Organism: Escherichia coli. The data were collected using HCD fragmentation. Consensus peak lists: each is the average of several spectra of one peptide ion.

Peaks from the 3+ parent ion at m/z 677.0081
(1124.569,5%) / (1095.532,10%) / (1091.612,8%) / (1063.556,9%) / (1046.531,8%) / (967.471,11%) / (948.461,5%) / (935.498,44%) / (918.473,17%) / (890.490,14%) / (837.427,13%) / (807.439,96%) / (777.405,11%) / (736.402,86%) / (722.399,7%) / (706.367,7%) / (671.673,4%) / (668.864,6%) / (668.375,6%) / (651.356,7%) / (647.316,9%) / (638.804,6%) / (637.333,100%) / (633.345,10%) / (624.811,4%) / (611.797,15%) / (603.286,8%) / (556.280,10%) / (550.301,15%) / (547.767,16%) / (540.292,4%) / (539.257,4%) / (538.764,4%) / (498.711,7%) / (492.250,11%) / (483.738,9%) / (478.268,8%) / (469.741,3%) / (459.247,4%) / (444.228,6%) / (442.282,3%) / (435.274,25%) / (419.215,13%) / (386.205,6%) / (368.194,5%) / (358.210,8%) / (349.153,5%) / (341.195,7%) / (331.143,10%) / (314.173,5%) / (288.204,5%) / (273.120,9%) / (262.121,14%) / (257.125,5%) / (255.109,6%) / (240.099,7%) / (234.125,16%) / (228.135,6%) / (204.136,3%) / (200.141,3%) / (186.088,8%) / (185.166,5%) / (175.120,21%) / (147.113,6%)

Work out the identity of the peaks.
637.33 -> y5, 807.44 -> y7, 736.40 -> y6, 935.50 -> y8, 435.27 -> y3, 175.12 -> y1, 918.47 -> y8-NH3, 547.77 -> b11^2, 611.80 -> b12^2, 550.30 -> y4, 837.43 -> b9, 419.22 -> b9^2, 633.35 -> b7-H2O, 273.12 -> b4, 1063.56 -> y9, 483.74 -> b10^2, 647.32 -> b13^2, 358.21 -> a5, 186.09 -> b3, 603.29 -> b12-NH3^2, 1046.53 -> y9-NH3, 722.40 -> b8, 651.36 -> b7, 386.21 -> b5, 255.11 -> b4-H2O, 638.80 -> b13-NH3^2, 368.19 -> b5-H2O, 288.20 -> y2, 257.13 -> internal QQ, 948.46 -> b10-H2O, 539.26 -> b11-NH3^2, 459.25 -> y8-H2O^2, 538.76 -> b11-H2O^2

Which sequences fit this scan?
AGGSLKHADEQQAVSDFIR
Reliability: 0.99

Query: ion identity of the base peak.
The signal at m/z 637.333 corresponds to y5, namely the last 5 residues (SDFIR), charge 1+.

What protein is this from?
Ribose import ATP-binding protein RbsA (rbsA, P04983), residues 362 to 380.

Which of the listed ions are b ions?
b3, b4, b5, b7, b8, b9, b10, b11, b12 and b13.